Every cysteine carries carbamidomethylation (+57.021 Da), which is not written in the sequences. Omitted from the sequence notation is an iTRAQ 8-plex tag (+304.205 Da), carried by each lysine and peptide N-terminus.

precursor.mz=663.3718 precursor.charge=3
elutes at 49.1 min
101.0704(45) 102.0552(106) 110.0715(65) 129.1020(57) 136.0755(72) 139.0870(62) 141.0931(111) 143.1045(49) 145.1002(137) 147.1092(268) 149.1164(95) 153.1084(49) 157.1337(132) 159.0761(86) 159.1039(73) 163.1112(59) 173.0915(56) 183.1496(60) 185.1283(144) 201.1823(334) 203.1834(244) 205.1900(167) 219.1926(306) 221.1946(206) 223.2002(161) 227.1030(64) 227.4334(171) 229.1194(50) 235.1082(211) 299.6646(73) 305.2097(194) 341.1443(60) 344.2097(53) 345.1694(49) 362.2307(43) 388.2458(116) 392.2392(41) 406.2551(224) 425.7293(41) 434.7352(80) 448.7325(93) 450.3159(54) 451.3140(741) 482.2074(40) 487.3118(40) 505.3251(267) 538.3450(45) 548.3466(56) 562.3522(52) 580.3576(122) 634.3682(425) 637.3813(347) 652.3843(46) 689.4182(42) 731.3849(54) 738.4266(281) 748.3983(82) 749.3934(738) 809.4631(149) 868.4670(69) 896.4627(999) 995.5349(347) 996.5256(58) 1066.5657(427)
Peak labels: 102.06 immonium E, 157.13 int(AL-CO), 159.08 int(TG), 173.09 int(AT), 185.13 int(AL), 229.12 int(VE), 305.21 cleaved tag, 406.26 b1, 451.31 y1, 487.31 b2-H2O, 505.33 b2, 562.35 y2-H2O, 580.36 y2, 634.37 b3, 637.38 y3, 731.38 b4-H2O, 738.43 y4, 749.39 b4, 809.46 y5, 868.47 a5, 896.46 b5, 995.53 b6, 1066.57 b7
Interpretation: TVEN[+0.9840]FVALATGEK - 0.99
Mods: deamidation on N4 | Molecular formula: C75[13C]14H146N20[15N]2O28 | Share of listed intensity explained: 59% | Cleavages seen: 12 of 12 | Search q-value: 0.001 | Protein match: Peptidyl-prolyl cis-trans isomerase (PPIC, A0A452ENM1) | Location: 66-78

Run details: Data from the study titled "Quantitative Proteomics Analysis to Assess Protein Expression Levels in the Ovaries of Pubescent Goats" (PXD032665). Organism: Capra hircus. Digested with trypsin. MS used: Q Exactive HF.